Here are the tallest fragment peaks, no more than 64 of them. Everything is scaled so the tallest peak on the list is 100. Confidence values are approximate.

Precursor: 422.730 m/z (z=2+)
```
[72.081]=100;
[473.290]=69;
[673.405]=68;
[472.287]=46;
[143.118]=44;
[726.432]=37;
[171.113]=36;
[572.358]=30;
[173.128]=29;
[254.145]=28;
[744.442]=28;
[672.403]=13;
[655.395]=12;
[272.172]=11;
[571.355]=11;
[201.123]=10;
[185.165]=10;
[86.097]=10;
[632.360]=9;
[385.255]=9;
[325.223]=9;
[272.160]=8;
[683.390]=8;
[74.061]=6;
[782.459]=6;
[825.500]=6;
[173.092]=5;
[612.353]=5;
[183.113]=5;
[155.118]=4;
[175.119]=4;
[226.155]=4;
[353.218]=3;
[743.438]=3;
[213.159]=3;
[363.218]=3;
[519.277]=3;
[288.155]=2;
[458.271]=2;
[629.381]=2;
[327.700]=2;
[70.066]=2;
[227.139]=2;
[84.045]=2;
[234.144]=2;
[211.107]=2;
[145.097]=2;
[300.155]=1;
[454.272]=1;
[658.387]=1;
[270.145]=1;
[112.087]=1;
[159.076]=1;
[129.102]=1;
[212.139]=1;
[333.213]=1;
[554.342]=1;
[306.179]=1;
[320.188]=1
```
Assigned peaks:
70.066  immonium P
72.081  immonium V
86.097  immonium L/I
112.087  immonium R-NH3
159.076  a2
175.119  y1
272.172  y2
458.271  y4
571.355  y5
658.387  y6
Matches:
1. DASISVPR (confidence 0.95)
Chemical formula: C35H61N11O13
Explained intensity: 20%
Bonds covered: 5 of 7
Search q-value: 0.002
Observed mass: 843.445 Da
Stretches of unproven order: D1-A2, S5-V6

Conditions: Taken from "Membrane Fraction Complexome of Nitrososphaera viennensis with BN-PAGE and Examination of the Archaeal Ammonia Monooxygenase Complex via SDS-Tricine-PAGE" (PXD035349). The biological source of the sample is Nitrososphaera viennensis EN76. Membrane fractions were isolated by ultracentrifugation, solubilised with DDM and separated by 3-12% BN-PAGE or 15% SDS-Tricine-PAGE. Gel bands were reduced, alkylated and digested with trypsin, chymotrypsin or GluC, then desalted on C18 StageTips. Analysis by nanoLC-MS/MS on a Q Exactive HF-X with HCD. Sample details: strain: EN76; material: membrane fraction; medium: freshwater medium with ammonium chloride and pyruvate; setting: continuous bioreactor culture; extract: n-dodecyl-beta-D-maltoside solubilised membrane proteins, gel bands. Cleavage enzyme: trypsin. Fragment m/z values are singly charged equivalents where a charge could be assigned, and as recorded otherwise.